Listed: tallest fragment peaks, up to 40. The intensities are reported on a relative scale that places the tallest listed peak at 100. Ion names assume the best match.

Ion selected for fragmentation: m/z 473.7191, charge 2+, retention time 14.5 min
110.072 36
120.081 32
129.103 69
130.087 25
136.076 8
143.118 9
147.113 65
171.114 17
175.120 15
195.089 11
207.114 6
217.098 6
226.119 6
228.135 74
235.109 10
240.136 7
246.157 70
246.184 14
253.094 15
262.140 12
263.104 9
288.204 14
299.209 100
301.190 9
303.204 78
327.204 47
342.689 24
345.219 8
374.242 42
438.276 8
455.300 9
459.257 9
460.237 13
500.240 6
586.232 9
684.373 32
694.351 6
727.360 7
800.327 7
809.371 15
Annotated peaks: 129.103 = y1-H2O, 147.113 = y1, 110.072 = imm(H), 120.081 = imm(F), 130.087 = y1-NH3, 809.371 = y7, 253.094 = b2, 262.140 = y2, 586.232 = b5, 800.327 = b7, 694.351 = y6
Candidates, best first:
  HDFEGVDK (prob. 0.99)
Modifications: none
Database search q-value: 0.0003
Source protein: L-threonine dehydrogenase (C3Y92_00550, A0A4P6HFU0)
Location: 122-129
Neutral mass: 945.424 Da
Stretches of unproven order: F3-G5

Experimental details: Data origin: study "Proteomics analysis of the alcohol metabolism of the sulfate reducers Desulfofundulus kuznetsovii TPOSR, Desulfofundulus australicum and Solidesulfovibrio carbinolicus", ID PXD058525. Sample details: material: cells; genotype: wild type; treatment: electron donor: methanol; dose: 20 mM; medium: sulfate basal medium with cobalt and vitamin B12; time: mid-exponential phase. The sample was digested using trypsin. Instrument = Orbitrap Exploris 480; fragmentation = HCD.